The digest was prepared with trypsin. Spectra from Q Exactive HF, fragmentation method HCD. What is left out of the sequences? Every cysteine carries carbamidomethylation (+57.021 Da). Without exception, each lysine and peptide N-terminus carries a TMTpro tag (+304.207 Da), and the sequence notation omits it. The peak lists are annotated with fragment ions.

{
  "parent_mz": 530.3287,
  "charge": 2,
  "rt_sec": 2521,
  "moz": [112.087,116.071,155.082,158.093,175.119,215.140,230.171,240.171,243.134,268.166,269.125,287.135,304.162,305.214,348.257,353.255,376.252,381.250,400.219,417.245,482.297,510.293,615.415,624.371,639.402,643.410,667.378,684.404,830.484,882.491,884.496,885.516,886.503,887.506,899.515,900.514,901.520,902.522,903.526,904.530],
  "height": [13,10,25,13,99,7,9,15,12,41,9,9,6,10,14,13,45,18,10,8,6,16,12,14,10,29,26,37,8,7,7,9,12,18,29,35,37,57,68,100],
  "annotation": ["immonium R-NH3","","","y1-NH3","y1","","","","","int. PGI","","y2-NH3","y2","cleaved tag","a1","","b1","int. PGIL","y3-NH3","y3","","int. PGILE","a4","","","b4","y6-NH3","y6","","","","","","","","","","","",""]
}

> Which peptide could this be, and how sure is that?
APGILER (fairly confident)